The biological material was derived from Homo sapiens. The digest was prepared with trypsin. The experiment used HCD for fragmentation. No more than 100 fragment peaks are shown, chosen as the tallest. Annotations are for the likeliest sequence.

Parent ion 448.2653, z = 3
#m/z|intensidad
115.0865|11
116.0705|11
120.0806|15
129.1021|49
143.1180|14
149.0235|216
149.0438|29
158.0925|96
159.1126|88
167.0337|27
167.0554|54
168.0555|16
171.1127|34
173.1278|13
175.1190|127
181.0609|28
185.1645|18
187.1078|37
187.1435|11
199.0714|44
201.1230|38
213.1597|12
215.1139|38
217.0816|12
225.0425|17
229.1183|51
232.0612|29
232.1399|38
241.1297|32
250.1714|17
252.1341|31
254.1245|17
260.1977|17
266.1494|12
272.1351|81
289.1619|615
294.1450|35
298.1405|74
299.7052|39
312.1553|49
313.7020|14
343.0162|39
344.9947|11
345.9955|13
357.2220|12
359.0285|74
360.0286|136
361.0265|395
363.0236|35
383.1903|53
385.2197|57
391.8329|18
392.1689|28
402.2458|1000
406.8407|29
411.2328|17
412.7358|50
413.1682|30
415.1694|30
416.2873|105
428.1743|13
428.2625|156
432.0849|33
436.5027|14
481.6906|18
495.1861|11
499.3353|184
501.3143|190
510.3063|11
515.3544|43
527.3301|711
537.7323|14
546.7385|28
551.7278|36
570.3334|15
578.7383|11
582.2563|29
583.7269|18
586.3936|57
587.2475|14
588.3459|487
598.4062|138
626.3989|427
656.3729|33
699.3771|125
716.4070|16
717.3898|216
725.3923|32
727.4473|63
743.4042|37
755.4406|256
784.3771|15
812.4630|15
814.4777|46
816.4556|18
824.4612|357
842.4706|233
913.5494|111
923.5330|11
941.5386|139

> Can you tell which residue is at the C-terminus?
It is arginine (R).

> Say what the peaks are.
402.25	y4
527.33	b5
289.16	y3
588.35	y6
626.40	b6
824.46	b8-H2O
755.44	b7
842.47	b8
717.39	y7
501.31	y5
499.34	a5
428.26	b4
941.54	b9
598.41	a6
175.12	y1
699.38	y7-H2O
913.55	a9
158.09	y1-NH3
159.11	SV-CO internal
272.14	y3-NH3
727.45	a7
385.22	y4-NH3
229.12	VE internal
412.74	b8-H2O 2+
814.48	a8
199.07	ES-H2O internal
201.12	VE-CO internal
215.11	y2-NH3
232.14	y2
187.11	SV internal
171.11	VA internal
241.13	b2-NH3
185.16	VI-CO internal
816.46	y8
411.23	b4-NH3
570.33	y6-H2O
313.70	b6 2+
143.12	VA-CO internal
217.08	ES internal
357.22	b3
213.16	VI internal
923.53	b9-H2O
510.31	b5-NH3

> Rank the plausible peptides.
TRVAVVESVIGGR [very high]

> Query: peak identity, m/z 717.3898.
For m/z 717.3898, the assignment is y7: the last 7 residues (ESVIGGR), charge 1+.

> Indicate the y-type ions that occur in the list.
y1, y2, y3, y4, y5, y6, y7 and y8.

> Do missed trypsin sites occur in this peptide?
1 missed, following R2.

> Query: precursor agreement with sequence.
The m/z calculates to 448.2649, so the error is +0.9 ppm.